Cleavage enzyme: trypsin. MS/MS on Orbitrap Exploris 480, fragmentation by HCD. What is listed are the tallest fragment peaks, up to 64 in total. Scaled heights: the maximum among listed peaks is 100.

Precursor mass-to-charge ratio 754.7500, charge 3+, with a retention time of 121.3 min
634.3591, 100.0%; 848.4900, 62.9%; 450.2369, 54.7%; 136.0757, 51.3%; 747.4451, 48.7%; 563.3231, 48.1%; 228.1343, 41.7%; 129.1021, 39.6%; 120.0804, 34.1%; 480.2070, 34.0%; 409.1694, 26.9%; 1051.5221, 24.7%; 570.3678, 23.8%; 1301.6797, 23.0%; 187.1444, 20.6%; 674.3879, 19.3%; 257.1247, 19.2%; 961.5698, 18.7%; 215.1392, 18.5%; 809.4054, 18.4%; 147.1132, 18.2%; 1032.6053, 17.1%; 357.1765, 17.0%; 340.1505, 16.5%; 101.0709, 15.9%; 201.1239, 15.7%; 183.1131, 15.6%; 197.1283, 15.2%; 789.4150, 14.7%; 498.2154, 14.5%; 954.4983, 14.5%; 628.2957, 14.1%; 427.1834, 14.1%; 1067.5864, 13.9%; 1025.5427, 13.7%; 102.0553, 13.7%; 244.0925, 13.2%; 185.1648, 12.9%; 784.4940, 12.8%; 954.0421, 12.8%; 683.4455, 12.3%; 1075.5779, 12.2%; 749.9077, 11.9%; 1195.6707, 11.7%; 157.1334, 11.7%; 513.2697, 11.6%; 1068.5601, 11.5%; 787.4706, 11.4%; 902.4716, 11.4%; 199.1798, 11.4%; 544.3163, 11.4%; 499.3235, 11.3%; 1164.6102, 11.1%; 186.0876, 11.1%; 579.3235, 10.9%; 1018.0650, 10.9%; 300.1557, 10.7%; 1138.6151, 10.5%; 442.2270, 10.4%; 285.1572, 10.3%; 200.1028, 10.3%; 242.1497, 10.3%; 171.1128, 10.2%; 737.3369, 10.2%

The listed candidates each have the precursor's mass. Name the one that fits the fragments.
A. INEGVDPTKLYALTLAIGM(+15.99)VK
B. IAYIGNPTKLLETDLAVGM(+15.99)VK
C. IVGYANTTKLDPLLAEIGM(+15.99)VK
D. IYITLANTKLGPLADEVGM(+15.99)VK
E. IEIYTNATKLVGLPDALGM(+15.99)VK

Option A, INEGVDPTKLYALTLAIGM(+15.99)VK. The counts of b and y ions that match are 17 for A, 2 for B, 4 for C, 2 for D and 4 for E.

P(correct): 0.99
Explained peaks: 634.3591 (y6); 848.4900 (y8); 450.2369 (y4); 136.0757 (immonium Y); 747.4451 (y7); 563.3231 (y5); 228.1343 (b2); 129.1021 (y1-H2O); 1301.6797 (b12); 187.1444 (int. LT-CO); 674.3879 (int. PTKLYA); 961.5698 (y9); 215.1392 (int. LT); 147.1132 (y1); 1032.6053 (y10); 357.1765 (b3); 340.1505 (b3-NH3); 197.1283 (int. LT-H2O); 954.4983 (b9); 628.2957 (b6); 1067.5864 (b10); 102.0553 (immonium E); 244.0925 (int. NE); 784.4940 (y8-CH4SO); 683.4455 (y7-CH4SO); 749.9077 (b14-NH3²⁺); 1195.6707 (y11); 513.2697 (b5); 499.3235 (y5-CH4SO); 1018.0650 (y19²⁺); 442.2270 (int. DPTK); 242.1497 (int. AIG); 171.1128 (int. IG)